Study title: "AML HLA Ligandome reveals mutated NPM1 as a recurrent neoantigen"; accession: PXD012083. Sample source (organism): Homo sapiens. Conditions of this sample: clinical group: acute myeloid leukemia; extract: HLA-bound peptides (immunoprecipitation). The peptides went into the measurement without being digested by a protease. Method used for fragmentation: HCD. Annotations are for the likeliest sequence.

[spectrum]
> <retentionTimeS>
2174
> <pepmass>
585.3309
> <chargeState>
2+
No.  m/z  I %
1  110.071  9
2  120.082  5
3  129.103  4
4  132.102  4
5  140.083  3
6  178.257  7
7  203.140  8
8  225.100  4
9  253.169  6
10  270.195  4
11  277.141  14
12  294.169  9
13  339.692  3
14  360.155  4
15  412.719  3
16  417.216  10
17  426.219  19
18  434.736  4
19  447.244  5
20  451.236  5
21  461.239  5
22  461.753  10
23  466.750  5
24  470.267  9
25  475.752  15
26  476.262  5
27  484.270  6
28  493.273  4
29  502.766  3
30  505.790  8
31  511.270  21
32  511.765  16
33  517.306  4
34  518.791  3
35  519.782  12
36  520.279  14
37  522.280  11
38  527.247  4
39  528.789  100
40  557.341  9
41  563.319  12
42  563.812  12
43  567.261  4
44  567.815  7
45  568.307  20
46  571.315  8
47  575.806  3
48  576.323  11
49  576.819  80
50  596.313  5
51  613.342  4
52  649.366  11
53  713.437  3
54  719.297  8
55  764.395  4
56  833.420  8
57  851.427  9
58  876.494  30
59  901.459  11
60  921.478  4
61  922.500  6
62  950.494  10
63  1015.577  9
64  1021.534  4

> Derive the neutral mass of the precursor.
1168.647 Da, the result of (m/z minus 1.00728) times 2.

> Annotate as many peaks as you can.
132.102 -> y1+ +L, 203.140 -> y2+ +A, 557.341 -> y6+, 713.437 -> y7+ +R, 876.494 -> y8+ +Y, 294.169 -> b2+ +HR, 613.342 -> b4+ +YR, 434.736 -> b7++ +PGT, 484.270 -> b8++ +V, 519.782 -> b9++ +A, 1015.577 -> y9-NH3+, 277.141 -> b2-NH3+, 596.313 -> b4-NH3+, 851.427 -> b7-NH3+, 426.219 -> b7-NH3++, 950.494 -> b8-NH3+, 475.752 -> b8-NH3++, 1021.534 -> b9-NH3+, 511.270 -> b9-NH3++, 576.323 -> precursor-H2O++, 576.819 -> precursor-NH3++, 110.071 -> Imm-H, 520.279 -> b9++ 13C

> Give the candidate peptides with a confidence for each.
HRYRPGTVAL
Match probability: 99%

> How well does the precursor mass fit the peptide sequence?
That is an error of +0.6 ppm, since the calculated m/z is 585.3305.

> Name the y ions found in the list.
y1, y2, y6, y7 and y8.